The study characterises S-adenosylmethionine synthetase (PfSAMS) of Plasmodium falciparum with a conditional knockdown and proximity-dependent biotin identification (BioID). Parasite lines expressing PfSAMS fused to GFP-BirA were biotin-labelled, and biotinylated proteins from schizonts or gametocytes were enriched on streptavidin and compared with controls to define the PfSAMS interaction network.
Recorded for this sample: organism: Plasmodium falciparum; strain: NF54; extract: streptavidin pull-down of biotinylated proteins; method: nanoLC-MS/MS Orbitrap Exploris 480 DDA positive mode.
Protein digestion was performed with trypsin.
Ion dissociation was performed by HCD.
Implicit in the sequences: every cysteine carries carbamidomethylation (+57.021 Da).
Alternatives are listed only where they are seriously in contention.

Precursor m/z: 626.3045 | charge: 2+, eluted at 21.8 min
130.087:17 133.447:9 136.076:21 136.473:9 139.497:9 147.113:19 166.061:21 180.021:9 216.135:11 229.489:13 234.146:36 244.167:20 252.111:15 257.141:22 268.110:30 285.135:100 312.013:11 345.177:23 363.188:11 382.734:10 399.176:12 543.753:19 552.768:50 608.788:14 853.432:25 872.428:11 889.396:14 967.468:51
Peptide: FHNFETLESK - confident, 99%
Error: +1.0 ppm | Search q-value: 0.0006 | Observed mass: 1250.594 Da
Interpreted peaks: 130.087: y(1)-NH3; 147.113: y(1); 216.135: y(2)-H2O; 234.146: y(2); 252.111: int HN; 257.141: a(2); 285.135: b(2); 345.177: y(3)-H2O; 363.188: y(3); 399.176: b(3); 552.768: y(9)(2+); 853.432: y(7); 967.468: y(8)